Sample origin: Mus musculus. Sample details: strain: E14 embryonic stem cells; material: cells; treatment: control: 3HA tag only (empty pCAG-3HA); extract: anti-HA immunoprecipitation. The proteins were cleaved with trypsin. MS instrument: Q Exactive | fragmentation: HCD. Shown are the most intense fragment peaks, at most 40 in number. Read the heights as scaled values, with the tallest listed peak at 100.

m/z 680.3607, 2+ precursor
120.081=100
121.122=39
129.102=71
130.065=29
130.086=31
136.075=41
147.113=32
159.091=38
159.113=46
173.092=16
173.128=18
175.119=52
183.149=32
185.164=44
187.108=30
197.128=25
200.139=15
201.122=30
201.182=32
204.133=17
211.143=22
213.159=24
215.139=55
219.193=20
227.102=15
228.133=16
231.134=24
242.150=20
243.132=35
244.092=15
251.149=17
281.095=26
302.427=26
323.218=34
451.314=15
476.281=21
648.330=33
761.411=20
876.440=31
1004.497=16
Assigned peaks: 175.119 y1, 476.281 y4, 648.330 y6, 761.411 y7, 876.440 y8, 1004.497 y9, 243.132 b2, 215.139 a2
Suggested sequence: ELLQDIGDTLSR
Confidence in the match: 0.99
Modified residues: none | Calculated mass: 1358.7042 Da | Bond coverage: 7 of 11 | Source protein: Zinc finger protein RFP (Trim27, Q62158) | Position in protein: 246-257 | Precursor neutral mass: 1358.707 Da